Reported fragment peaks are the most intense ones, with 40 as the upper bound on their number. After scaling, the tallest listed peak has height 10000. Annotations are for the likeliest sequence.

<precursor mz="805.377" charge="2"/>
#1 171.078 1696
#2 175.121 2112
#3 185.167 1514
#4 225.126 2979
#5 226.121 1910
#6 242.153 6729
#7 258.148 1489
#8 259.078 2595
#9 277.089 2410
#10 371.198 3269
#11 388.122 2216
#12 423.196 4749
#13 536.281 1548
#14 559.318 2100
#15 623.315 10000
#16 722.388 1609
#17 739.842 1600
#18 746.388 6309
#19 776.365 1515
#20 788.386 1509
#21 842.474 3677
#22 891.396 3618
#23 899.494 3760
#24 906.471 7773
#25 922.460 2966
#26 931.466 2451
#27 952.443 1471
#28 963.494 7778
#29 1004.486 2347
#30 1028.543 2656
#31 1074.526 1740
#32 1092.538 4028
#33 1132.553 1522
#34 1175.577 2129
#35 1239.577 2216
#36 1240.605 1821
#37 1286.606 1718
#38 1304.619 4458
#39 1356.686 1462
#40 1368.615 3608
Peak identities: 423.20 -> y(3) +M[Oxidation]EK; 536.28 -> y(4) +I; 623.32 -> y(5) +S; 722.39 -> y(6) +V; 906.47 -> y(8) +PS; 963.49 -> y(9) +G; 1092.54 -> y(10) +E; 1239.58 -> y(11) +M[Oxidation]; 1368.62 -> y(12) +E; 242.15 -> b(2) +LQ; 371.20 -> b(3) +E; 258.15 -> y(2)-H2O; 559.32 -> y(5)-CH4SO; 842.47 -> y(8)-CH4SO; 899.49 -> y(9)-CH4SO; 1028.54 -> y(10)-CH4SO; 1074.53 -> y(10)-H2O; 1175.58 -> y(11)-CH4SO; 1304.62 -> y(12)-CH4SO; 739.84 -> y(13)-H2O^2+; 225.13 -> b(2)-NH3; 259.08 -> int(EM[Oxidation]-H2O); 277.09 -> int(EM[Oxidation])
Possible sequences:
#1 LQEM[Oxidation]EGPSVSIM[Oxidation]EK: 99%
Calculated mass: 1608.7375 Da
Share of listed intensity explained: 69%
Bond coverage: 9 of 13
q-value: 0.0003
Residues whose order the peaks leave open: L1-Q2, P7-S8, M12-K14

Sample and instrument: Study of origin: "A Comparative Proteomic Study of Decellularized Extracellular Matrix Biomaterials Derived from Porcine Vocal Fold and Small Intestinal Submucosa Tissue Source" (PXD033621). Taxon: Sus scrofa. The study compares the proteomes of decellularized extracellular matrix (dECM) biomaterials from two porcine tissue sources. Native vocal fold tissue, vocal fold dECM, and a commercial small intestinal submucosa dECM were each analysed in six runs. Conditions of this sample: material: small intestinal submucosa; treatment: decellularized (commercial). The sample was digested using trypsin. The experiment used Orbitrap Fusion as its mass spectrometer.